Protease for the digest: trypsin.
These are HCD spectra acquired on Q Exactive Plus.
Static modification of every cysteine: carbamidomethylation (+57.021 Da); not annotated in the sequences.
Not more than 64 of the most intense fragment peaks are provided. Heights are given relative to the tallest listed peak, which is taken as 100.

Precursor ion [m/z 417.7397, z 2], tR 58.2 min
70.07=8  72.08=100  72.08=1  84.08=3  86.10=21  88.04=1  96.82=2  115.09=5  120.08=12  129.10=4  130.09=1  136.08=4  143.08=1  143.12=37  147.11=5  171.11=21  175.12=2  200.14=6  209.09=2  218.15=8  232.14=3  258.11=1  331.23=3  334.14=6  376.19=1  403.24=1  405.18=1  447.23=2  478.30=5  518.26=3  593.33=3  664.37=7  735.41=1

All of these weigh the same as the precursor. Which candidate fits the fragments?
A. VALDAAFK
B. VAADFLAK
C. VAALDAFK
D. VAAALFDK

B. Number of matched b and y ions: 4 for A, 8 for B, 5 for C and 5 for D.

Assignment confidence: near certain
Assigned peaks:
147.11 → y1+
218.15 → y2+
331.23 → y3+
478.30 → y4+
593.33 → y5+
664.37 → y6+
735.41 → y7+
171.11 → b2+
129.10 → y1-H2O+
130.09 → y1-NH3+
200.14 → y2-H2O+
143.12 → a2+
115.09 → internal AA-CO
143.08 → internal AA
258.11 → internal AAD
334.14 → internal ADF
376.19 → internal DFL
405.18 → internal AADF
72.08 → immonium V
84.08 → immonium K-NH3
86.10 → immonium L/I
88.04 → immonium D
120.08 → immonium F